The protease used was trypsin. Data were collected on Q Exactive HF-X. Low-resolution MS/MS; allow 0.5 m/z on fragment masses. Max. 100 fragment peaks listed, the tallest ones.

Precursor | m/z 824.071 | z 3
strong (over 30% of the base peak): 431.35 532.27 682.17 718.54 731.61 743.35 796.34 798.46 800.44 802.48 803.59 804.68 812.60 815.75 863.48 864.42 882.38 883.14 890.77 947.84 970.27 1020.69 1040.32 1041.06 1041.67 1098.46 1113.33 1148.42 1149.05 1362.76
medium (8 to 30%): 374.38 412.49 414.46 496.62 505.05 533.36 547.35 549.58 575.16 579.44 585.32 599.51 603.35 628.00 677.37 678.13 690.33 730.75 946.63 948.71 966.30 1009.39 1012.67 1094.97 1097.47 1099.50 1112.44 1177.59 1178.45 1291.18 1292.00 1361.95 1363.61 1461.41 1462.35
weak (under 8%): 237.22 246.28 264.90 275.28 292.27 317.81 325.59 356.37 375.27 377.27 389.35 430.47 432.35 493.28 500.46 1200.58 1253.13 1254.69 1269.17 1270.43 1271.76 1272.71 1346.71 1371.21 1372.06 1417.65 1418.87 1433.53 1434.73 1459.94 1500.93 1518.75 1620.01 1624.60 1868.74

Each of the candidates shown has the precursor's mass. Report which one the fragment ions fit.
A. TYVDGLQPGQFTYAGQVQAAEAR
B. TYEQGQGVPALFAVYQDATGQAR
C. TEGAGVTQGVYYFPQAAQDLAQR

Choice B (TYEQGQGVPALFAVYQDATGQAR). Number of matched b and y ions: 5 for A, 18 for B and 7 for C.

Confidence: 99%
Annotation: 246.28 (y2) | 374.38 (y3) | 431.35 (y4) | 532.27 (y5) | 603.35 (y6) | 718.54 (y7) | 1009.39 (y9) | 804.68 (y15++) | 882.38 (y17++) | 946.63 (y18++) | 579.44 (b5) | 863.48 (b8) | 1362.76 (b13) | 682.17 (b13++) | 731.61 (b14++) | 970.27 (b18++) | 1020.69 (b19++) | 1113.33 (b21++) | 1148.42 (b22++) | 356.37 (y3-H2O) | 585.32 (y6-H2O) | 966.30 (y19-H2O++) | 690.33 (b6-NH3) | 1040.32 (b20-H2O++) | 237.22 (a2) | 1094.97 (y21-H2O++ or y21-NH3++) | 375.27 (y3 13C) | 432.35 (y4 13C) | 533.36 (y5 13C) | 864.42 (b8 13C) | 1363.61 (b13 13C)